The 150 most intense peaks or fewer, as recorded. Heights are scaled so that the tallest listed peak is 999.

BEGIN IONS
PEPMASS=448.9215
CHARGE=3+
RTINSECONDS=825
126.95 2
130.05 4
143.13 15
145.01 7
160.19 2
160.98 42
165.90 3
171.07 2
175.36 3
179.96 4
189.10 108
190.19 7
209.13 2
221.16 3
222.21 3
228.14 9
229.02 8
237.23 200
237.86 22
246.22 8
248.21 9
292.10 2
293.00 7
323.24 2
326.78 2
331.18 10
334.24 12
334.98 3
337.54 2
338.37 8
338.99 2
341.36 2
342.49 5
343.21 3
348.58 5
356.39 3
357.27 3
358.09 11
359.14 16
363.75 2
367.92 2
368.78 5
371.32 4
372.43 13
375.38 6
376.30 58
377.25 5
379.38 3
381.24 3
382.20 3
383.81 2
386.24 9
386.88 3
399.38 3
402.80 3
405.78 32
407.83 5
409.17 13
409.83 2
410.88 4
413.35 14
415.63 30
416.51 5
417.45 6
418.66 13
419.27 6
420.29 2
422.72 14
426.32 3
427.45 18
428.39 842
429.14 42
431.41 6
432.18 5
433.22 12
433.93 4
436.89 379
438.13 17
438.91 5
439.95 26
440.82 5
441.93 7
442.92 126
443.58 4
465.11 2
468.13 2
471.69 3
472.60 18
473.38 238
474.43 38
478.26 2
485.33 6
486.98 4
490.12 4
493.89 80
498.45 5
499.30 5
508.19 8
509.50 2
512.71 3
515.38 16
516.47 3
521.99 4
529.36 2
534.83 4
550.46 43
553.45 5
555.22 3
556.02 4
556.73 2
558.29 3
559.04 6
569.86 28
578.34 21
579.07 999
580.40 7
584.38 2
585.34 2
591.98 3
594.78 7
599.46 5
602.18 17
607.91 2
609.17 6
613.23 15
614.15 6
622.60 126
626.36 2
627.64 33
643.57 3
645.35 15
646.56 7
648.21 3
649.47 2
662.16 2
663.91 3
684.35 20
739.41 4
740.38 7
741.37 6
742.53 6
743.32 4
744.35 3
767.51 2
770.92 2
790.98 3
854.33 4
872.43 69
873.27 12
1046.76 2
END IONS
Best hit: TSGLRPMEPK[TMT6plex] (99%)
Elemental formula: C55[13C]4H102N15[15N]O17S
Calculated mass: 1343.7434 Da
Intensity explained: 59%
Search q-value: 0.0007
Neutral mass: 1343.743 Da
Order taken from the database: R5-E8
Ions assigned: 160.98 is a2 | 189.10 is b2 | 237.23 is y2^2 | 376.30 is y1 | 377.25 is y1 iso1 | 436.89 is b8^2 | 442.92 is p-H2O^3 | 473.38 is y2 | 474.43 is y2 iso1 | 493.89 is y6^2 | 550.46 is y7^2 | 569.86 is y8-H2O^2 | 579.07 is y8^2 | 622.60 is y9^2 | 872.43 is b8 | 873.27 is b8 iso1

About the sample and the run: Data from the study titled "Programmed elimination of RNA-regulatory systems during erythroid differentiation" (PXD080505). Species listed for the study: Homo sapiens and Mus musculus. Conditions of this sample: material: sorted blood reticulocytes; method: TMT multiplexed, SPS-MS3 with FAIMS; fraction: BPRP fraction 10. The enzyme used for digestion was trypsin. For these spectra the fragmentation method was CID. Fragment tolerance: 0.5 m/z.